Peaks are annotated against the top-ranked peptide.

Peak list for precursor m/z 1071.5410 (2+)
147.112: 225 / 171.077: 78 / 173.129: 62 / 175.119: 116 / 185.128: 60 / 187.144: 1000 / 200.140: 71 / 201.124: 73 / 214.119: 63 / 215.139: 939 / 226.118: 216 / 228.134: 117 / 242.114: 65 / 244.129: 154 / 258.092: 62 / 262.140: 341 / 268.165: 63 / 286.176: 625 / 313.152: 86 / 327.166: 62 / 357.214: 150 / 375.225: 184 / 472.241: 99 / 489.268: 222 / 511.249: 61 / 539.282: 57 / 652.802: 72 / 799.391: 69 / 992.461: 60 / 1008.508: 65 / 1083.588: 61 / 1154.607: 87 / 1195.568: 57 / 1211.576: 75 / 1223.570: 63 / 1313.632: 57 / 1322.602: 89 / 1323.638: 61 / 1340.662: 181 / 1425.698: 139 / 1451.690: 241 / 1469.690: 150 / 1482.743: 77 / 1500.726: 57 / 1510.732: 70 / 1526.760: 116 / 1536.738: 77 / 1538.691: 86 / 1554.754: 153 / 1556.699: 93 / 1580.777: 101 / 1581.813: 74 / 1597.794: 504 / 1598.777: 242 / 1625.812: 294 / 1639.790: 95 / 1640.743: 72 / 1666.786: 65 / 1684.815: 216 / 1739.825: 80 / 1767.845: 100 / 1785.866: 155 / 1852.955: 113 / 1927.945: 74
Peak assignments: nothing assigned
Peptide: unassigned
Neutral mass: 2141.067 Da

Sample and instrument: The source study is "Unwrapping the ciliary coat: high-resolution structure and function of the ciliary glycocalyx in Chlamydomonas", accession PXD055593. The sample derives from Chlamydomonas reinhardtii. The study characterises the ciliary glycocalyx of Chlamydomonas reinhardtii, whose main component is the mucin-like glycoprotein FMG1B, using cryo-EM, cryo-ET and proteomics, and compares wild type with fmg1b and fmg1a-fmg1b mutants. The runs deposited here are in-source CID LC-MS/MS analyses of isolated cilia from the wild-type strain, used to identify N-glycosites of FMG1B. Sample details: strain: M32; genotype: wild type; material: isolated cilia. The protease used was trypsin. Data were collected with HCD fragmentation on Q Exactive HF.